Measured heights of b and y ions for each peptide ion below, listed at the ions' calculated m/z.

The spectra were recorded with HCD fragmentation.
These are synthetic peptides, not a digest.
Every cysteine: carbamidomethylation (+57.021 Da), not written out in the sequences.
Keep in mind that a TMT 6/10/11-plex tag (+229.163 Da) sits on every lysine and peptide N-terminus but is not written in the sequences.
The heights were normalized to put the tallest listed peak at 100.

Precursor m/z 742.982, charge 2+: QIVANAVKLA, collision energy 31
[
358.23 [100%] = b1
471.31 [90%] = b2
560.40 [58%] = y3
570.38 [78%] = b3
641.42 [43%] = b4
659.47 [35%] = y4
730.50 [24%] = y5
755.46 [39%] = b5
826.50 [37%] = b6
844.55 [45%] = y6
915.58 [41%] = y7
925.57 [32%] = b7
1014.65 [43%] = y8
1127.73 [28%] = y9
]

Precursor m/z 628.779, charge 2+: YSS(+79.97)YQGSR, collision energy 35
[
175.12 [78%] = y1
262.15 [17%] = y2
319.17 [44%] = y3
393.23 [64%] = b1
447.23 [18%] = y4
480.27 [24%] = b2
610.29 [100%] = y5
864.32 [4%] = y7
938.39 [13%] = b5
995.41 [6%] = b6
]

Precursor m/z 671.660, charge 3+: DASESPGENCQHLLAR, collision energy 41
[
175.12 [49%] = y1
246.16 [23%] = y2
305.20 [7%] = y5++
345.20 [27%] = b1
359.24 [38%] = y3
369.22 [3%] = y6++
416.23 [27%] = b2
449.24 [3%] = y7++
472.32 [44%] = y4
503.27 [46%] = b3
506.26 [2%] = y8++
609.38 [43%] = y5
632.31 [100%] = b4
647.82 [3%] = y11++
691.34 [29%] = y12++
719.34 [84%] = b5
737.44 [19%] = y6
816.39 [2%] = b6
873.42 [18%] = b7
897.47 [18%] = y7
1002.46 [14%] = b8
1011.52 [17%] = y8
1116.50 [5%] = b9
1140.56 [4%] = y9
1197.58 [12%] = y10
1276.53 [3%] = b10
1294.63 [9%] = y11
1381.66 [2%] = y12
1404.59 [2%] = b11
]